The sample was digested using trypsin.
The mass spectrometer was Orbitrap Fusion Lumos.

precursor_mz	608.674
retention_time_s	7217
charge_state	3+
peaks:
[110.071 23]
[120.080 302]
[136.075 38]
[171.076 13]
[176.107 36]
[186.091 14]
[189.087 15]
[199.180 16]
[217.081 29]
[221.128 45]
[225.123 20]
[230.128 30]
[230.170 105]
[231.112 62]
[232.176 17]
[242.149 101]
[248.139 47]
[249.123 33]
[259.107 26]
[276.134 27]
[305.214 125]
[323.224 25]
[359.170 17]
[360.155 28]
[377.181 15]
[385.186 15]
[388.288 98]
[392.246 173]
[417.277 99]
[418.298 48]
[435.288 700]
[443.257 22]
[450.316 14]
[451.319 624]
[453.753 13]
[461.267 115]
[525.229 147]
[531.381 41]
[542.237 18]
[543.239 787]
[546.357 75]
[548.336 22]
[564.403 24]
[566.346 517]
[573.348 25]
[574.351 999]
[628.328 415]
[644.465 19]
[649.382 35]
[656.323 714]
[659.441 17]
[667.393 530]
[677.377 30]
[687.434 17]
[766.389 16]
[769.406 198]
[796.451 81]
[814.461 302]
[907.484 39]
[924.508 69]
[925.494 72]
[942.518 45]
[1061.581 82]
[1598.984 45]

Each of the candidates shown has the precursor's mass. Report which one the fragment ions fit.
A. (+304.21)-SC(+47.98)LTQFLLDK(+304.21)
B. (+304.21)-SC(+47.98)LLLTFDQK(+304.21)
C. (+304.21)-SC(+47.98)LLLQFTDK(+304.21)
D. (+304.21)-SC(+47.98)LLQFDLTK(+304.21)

(+304.21)-SC(+47.98)LLLQFTDK(+304.21), choice C. Matched b and y ions stand at 5 for A, 6 for B, 9 for C and 5 for D.

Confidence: highly likely
Annotation:
mz,ion
120.080,imm(F)
189.087,internal-TD-CO
217.081,internal-TD
221.128,internal-FT-CO
231.112,internal-FT-H2O
242.149,internal-LQ
248.139,internal-QF-CO
249.123,internal-FT
276.134,internal-QF
305.214,whole tag
359.170,internal-QFT-H2O
377.181,internal-QFT
392.246,b1
451.319,y1
525.229,b2-H2O
543.239,b2
548.336,y2-H2O
566.346,y2
628.328,a3
649.382,y3-H2O
656.323,b3
667.393,y3
769.406,b4
796.451,y4-H2O
814.461,y4
924.508,y5-H2O
925.494,y5-NH3
942.518,y5